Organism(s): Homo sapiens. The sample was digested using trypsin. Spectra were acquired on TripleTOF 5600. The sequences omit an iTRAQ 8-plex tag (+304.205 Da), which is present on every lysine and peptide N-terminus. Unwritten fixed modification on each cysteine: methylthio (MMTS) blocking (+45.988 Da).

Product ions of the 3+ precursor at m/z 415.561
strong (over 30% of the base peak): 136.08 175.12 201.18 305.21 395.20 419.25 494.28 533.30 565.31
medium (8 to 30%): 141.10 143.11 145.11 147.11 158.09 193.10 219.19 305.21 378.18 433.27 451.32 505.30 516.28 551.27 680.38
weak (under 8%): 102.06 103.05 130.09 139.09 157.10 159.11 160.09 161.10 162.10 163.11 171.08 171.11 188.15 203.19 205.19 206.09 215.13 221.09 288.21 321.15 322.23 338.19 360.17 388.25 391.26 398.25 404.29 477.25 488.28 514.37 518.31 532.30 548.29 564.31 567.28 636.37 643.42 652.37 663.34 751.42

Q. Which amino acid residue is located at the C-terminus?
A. Arginine, R.

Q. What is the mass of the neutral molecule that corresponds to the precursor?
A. Mass (neutral) 1243.661 Da, computed as (m/z − 1.00728) × 3.

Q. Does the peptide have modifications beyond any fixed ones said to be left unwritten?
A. No, none.

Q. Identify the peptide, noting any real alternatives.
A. NNFAVGYR
Est. probability: 0.99

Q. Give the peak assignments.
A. 533.30 = b(2), 419.25 = b(1), 565.31 = y(5), 494.28 = y(4), 136.08 = immonium Y, 175.12 = y(1), 395.20 = y(3), 193.10 = int. GY-CO, 158.09 = y(1)-NH3, 378.18 = y(3)-NH3, 505.30 = a(2), 680.38 = b(3), 516.28 = b(2)-NH3, 477.25 = y(4)-NH3, 221.09 = int. GY, 321.15 = y(2)-NH3, 652.37 = a(3), 171.11 = int. AV, 548.29 = y(5)-NH3, 751.42 = b(4), 391.26 = a(1), 663.34 = b(3)-NH3, 338.19 = y(2)

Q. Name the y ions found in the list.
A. y1, y2, y3, y4 and y5.

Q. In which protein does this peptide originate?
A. Non-selective voltage-gated ion channel VDAC2 (VDAC2, P45880), residues 178 to 185.

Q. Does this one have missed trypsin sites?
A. No missed sites.